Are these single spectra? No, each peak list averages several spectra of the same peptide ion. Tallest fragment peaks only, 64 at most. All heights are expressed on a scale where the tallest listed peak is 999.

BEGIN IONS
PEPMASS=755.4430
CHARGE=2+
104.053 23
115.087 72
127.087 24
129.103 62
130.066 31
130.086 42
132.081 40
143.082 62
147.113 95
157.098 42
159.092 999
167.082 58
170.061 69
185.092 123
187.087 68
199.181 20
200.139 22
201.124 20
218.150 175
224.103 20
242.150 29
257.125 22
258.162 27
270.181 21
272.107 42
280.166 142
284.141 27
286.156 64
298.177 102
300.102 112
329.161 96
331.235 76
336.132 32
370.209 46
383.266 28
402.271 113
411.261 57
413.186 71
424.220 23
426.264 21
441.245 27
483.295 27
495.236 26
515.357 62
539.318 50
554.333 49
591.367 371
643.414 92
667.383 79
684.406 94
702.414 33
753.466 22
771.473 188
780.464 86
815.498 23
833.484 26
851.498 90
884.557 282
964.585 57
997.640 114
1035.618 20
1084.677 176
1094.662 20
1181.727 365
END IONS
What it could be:
1) [Carbamyl]-VWPSILQQIAIAK (very high, 99%)
PTMs: carbamylation on the N-terminus
Species: Escherichia coli
Residues whose order the peaks leave open: none
What each peak is:
159.092  imm W
591.367  y11++
1181.727  y11
884.557  y8
771.473  y7
1084.677  y10
218.150  y2
280.166  int(PSI-H2O)
185.092  int(PS)
997.640  y9
402.271  y4
298.177  int(PSI)
329.161  b2
147.113  y1
684.406  y12++
643.414  y6
667.383  int(PSILQQ)
331.235  y3
115.087  a1
129.103  y1-H2O
143.082  b1
515.357  y5
167.082  int(PS-H2O)
411.261  int(PSIL)
539.318  int(PSILQ)
370.209  int(LQQ)
157.098  int(PS-CO)
130.086  y1-NH3
242.150  int(LQ)
483.295  int(ILQQ)
441.245  int(QQIA)
284.141  int(WP)
495.236  b4-H2O
200.139  y2-H2O
257.125  int(QQ)
201.124  y2-NH3

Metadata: Taxon: Escherichia coli. Fragmentation was carried out by HCD.